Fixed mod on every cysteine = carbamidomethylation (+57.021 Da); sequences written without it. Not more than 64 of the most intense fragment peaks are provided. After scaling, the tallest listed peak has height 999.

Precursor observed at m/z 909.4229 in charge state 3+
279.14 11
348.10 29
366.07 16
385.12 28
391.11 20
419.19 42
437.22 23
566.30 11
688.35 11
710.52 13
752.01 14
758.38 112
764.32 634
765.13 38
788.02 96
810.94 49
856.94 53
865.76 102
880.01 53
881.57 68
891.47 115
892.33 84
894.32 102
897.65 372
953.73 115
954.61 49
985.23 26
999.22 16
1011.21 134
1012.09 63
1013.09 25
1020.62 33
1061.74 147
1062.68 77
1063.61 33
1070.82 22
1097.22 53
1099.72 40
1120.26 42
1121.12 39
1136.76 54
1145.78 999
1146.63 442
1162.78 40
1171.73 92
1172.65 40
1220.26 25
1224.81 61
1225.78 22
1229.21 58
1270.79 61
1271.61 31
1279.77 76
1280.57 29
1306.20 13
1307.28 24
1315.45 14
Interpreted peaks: -
Suggested sequence: unassigned
Observed mass: 2725.247 Da

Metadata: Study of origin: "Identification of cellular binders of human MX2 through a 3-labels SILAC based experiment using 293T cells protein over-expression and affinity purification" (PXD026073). Derived from Homo sapiens. Conditions of this sample: strain: 293T; material: cell lysate; extract: streptavidin affinity purification. The proteins were cleaved with trypsin. MS/MS acquired on LTQ Orbitrap Velos. The fragment scans are low resolution (about ±0.5 m/z).